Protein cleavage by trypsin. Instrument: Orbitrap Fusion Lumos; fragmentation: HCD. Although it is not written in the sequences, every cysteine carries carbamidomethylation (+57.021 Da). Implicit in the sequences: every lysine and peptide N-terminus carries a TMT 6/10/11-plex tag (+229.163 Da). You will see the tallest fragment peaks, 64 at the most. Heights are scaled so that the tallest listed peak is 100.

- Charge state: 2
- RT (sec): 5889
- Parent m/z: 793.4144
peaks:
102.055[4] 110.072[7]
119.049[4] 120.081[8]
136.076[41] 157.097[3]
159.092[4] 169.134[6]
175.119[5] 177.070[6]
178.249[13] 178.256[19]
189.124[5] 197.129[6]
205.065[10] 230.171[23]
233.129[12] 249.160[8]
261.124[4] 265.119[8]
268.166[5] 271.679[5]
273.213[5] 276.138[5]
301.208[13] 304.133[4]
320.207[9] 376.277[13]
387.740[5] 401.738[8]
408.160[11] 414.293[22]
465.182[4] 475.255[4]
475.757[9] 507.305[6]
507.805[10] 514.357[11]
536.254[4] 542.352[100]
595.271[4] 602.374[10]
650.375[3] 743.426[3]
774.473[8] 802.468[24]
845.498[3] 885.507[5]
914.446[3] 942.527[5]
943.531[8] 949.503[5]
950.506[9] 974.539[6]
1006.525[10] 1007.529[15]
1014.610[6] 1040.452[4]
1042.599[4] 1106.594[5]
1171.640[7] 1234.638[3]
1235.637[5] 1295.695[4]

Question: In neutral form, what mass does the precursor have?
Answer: The expression (m/z − 1.00728) × 2 evaluates to 1584.814 Da.

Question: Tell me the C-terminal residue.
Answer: Glycine, G.

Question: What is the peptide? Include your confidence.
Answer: ALQPYM(ox)GVEYIG
Confidence in the match: secure, 99%

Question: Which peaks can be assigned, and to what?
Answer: 542.352 b3 | 136.076 imm Y | 802.468 b5 | 230.171 tag ion | 414.293 b2 | 301.208 b1 | 514.357 a3 | 408.160 int. PYM(ox) | 1006.525 b7 | 774.473 a5 | 885.507 b6-CH4SO | 949.503 b6 | 273.213 a1 | 1235.637 b9 isotope | 942.527 b7-CH4SO | 189.124 y2 | 304.133 int. M(ox)GV | 465.182 int. PYM(ox)G | 102.055 imm E | 1234.638 b9